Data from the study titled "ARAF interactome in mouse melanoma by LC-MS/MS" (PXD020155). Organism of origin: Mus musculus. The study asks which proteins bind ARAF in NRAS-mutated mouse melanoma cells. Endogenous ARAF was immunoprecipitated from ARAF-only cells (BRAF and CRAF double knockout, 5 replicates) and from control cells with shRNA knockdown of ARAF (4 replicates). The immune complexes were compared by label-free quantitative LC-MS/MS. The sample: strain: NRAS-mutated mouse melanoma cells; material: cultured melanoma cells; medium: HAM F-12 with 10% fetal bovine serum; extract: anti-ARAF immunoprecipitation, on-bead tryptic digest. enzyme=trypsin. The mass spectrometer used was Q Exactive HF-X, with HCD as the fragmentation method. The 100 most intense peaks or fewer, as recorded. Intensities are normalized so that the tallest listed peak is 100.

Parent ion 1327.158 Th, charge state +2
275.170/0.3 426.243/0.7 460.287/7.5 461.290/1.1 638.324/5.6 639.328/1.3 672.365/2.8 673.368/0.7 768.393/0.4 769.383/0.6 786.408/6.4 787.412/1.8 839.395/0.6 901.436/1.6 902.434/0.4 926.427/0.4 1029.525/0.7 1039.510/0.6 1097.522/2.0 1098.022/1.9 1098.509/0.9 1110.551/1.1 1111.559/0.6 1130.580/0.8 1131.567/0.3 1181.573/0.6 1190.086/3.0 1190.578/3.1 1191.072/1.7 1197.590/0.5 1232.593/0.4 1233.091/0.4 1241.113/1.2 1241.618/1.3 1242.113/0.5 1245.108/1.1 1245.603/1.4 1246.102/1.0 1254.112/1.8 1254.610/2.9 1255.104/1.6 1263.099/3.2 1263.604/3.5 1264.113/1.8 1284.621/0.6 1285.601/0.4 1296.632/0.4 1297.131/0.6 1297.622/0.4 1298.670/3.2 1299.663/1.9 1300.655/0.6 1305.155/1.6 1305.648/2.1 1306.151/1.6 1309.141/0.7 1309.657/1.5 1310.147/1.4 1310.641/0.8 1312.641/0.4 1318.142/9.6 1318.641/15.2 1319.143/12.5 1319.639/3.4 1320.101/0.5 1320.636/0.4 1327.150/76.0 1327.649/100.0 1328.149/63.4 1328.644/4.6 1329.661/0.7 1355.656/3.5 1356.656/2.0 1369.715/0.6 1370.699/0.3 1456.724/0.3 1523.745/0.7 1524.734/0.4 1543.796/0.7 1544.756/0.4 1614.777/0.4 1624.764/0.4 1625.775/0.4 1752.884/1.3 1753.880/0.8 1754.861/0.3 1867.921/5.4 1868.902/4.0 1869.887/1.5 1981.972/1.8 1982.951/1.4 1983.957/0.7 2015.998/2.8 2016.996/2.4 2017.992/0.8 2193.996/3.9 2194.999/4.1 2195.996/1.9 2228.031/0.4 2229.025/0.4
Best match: ATPRPDSNSLASSAPATKDNPDGKQK
Probability: 0.99
Mods: none; Chemical formula: C109H181N35O42; Theoretical neutral mass: 2652.3103 Da; Cleavages seen: 18 of 25; Species: Mus musculus; Measured neutral mass: 2652.301 Da
Ions assigned:
ion	m/z
y2	275.170
b4	426.243
y4	460.287
y4 13C	461.290
b6	638.324
b6 13C	639.328
y6	672.365
y6 13C	673.368
y7-H2O	768.393
y7-NH3	769.383
y7	786.408
y7 13C	787.412
b8	839.395
y8	901.436
y8 13C	902.434
b9	926.427
y9	1029.525
b10	1039.510
b22^2	1097.522
b22^2 13C	1098.022
b11	1110.551
b11 13C	1111.559
y10	1130.580
b24-NH3^2	1181.573
b24^2	1190.086
b24^2 13C	1190.578
b24^2 13C2	1191.072
b12	1197.590
y24^2	1241.113
y24^2 13C	1241.618
y24^2 13C2	1242.113
b25-H2O^2	1245.108
b25-H2O^2 13C	1245.603
b25-H2O^2 13C2	1246.102
b25^2	1254.112
b25^2 13C	1254.610
b25^2 13C2	1255.104
b13	1284.621
y12	1298.670
y12 13C	1299.663
precursor-H2O^2	1318.142
precursor-H2O^2 13C	1318.641
precursor-H2O^2 13C2	1319.143
precursor-H2O^2 13C3	1319.639
a14	1327.649
a14 13C	1328.644
b14	1355.656
b14 13C	1356.656
y13	1369.715
y14	1456.724
b16	1523.745
y15	1543.796
y16	1614.777
b17	1624.764
b17 13C	1625.775
b18	1752.884
b18 13C	1753.880
b19	1867.921
b20	1981.972
y20	2015.998
y20 13C	2016.996
y20 13C2	2017.992
b22	2193.996
b22 13C	2194.999
b22 13C2	2195.996
y22	2228.031
y22 13C	2229.025